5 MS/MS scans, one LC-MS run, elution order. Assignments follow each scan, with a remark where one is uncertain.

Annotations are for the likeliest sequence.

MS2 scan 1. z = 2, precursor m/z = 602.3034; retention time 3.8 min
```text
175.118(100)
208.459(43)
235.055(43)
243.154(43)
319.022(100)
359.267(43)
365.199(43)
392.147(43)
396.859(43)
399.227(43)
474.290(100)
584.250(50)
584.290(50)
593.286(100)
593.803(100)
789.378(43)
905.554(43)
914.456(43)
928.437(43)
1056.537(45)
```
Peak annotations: no assignments
Proposed peptide: none found

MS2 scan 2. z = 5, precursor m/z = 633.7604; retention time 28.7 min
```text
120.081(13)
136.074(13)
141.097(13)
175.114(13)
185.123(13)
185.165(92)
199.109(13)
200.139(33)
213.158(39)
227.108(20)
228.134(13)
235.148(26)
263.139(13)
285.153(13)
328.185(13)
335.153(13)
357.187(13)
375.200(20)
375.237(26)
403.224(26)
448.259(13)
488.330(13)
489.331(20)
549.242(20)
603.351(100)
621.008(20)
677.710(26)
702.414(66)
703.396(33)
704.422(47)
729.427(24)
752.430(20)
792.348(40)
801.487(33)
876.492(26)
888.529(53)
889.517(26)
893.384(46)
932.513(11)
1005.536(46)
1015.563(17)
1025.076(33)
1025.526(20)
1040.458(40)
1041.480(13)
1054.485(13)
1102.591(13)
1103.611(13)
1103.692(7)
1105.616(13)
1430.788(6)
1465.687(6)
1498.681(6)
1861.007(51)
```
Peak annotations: no assignments
Proposed peptide: unknown

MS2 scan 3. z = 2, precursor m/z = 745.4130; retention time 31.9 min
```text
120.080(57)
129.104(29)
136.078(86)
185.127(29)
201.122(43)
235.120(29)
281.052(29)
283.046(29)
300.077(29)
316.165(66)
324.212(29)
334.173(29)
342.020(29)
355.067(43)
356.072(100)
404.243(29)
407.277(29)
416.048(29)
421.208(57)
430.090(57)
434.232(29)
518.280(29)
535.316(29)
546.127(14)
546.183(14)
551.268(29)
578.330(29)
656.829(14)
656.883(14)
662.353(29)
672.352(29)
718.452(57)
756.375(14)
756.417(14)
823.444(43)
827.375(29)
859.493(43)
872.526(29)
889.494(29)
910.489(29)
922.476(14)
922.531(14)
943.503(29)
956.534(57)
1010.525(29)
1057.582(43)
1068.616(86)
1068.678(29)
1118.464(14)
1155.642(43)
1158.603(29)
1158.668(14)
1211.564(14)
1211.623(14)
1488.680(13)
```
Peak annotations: 120.080 imm F, 129.104 y1-H2O, 185.127 b2, 859.493 y7, 956.534 y8, 1057.582 y9, 1158.603 y10
Proposed peptide: LAFTTPEDIIELK - moderate

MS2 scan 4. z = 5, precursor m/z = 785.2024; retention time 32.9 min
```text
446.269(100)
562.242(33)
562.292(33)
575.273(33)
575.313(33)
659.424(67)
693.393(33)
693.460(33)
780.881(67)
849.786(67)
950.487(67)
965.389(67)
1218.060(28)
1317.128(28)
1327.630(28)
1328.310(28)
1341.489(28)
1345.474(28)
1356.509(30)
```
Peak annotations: no assignments
Proposed peptide: unassigned

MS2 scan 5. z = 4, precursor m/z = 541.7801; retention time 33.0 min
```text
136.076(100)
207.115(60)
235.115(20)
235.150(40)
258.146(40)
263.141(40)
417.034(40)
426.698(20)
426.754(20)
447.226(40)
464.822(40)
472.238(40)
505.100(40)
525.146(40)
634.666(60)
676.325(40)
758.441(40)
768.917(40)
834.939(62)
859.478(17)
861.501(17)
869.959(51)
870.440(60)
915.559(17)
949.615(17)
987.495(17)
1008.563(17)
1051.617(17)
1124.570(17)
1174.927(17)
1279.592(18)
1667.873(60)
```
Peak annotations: 136.076 imm Y, 258.146 y2-H2O, 263.141 b2, 634.666 y15³⁺, 768.917 y12²⁺, 869.959 y14²⁺, 1667.873 y13
Proposed peptide: VYYAMDTLRKELEYLEK - moderate

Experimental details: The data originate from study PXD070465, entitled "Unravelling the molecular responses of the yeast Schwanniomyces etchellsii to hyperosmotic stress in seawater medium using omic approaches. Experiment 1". Conditions of this sample: organism: Schwanniomyces etchellsii; strain: CECT 11406; material: yeast cells. Enzyme: trypsin. Acquired on TripleTOF 6600+.